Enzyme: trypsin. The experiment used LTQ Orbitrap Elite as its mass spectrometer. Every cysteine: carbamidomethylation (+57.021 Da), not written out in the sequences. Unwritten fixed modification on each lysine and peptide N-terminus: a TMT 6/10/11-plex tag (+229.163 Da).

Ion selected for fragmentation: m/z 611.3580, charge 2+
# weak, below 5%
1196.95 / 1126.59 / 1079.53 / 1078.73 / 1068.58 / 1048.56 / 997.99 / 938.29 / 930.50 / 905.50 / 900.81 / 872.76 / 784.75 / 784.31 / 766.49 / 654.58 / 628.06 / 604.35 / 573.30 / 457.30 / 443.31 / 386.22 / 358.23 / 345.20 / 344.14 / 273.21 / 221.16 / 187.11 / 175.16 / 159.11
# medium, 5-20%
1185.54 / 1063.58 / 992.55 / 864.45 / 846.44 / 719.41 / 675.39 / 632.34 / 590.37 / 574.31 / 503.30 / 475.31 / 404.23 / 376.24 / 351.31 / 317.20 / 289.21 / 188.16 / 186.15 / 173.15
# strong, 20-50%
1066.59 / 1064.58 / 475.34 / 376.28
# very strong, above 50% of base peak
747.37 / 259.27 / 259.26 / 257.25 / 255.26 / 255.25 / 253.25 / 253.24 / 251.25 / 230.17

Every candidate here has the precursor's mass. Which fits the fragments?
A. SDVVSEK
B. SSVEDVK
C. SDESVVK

SSVEDVK (B). Series b and y, matched ions: 4 for A, 11 for B and 6 for C.

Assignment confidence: 99%
Fragment assignments: y_1 = 376.28; y_2 = 475.34; y_3 = 590.37; y_4 = 719.41; y_6 = 905.50; b_1 = 317.20; b_2 = 404.23; b_3 = 503.30; b_4 = 632.34; b_5 = 747.37; b_6 = 846.44; b_2-H2O = 386.22; a_1 = 289.21; a_2 = 376.24; a_3 = 475.31; a_4 = 604.35; int. VED = 344.14; tag ion = 230.17